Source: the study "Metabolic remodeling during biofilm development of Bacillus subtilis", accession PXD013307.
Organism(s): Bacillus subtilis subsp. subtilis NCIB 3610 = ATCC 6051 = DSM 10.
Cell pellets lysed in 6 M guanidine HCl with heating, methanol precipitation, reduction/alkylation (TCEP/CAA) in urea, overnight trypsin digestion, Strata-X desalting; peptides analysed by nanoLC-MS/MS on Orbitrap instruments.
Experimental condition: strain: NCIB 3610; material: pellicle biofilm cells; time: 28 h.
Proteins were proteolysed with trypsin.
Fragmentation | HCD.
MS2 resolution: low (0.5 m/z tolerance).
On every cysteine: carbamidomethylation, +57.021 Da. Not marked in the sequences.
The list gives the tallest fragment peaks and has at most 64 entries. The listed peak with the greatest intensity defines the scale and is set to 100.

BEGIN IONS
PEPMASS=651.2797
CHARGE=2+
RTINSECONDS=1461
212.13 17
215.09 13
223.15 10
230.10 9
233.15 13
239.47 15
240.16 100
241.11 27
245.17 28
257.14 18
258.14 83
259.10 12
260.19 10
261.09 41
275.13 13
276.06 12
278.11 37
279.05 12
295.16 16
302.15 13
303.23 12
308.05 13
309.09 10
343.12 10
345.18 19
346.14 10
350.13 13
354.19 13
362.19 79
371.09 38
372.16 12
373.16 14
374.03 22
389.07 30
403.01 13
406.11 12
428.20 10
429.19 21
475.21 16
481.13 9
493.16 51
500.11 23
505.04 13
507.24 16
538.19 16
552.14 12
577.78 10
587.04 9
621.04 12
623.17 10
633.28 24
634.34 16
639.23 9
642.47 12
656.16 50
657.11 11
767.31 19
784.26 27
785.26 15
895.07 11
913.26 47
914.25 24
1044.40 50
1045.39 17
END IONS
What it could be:
#1 EQMEQYMSQK	0.99
PTMs: none | Theoretical neutral mass: 1300.5428 Da | Error: +1.6 ppm | Bonds covered: 7 of 9 | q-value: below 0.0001 | Taxon: Bacillus subtilis | Precursor neutral mass: 1300.545 Da
Fragment matches: {"a2": 230.10, "b2": 258.14, "y2": 275.13, "y3": 362.19, "b3-H2O": 371.09, "b3-H2O isotope": 372.16, "b3": 389.07, "y4-H2O": 475.21, "y4": 493.16, "b4-H2O": 500.11, "y5-NH3": 639.23, "precursor-H2O++": 642.47, "y5": 656.16, "y5 isotope": 657.11, "y6-NH3": 767.31, "y6": 784.26, "y6 isotope": 785.26, "y7": 913.26, "y7 isotope": 914.25, "y8": 1044.40, "y8 isotope": 1045.39}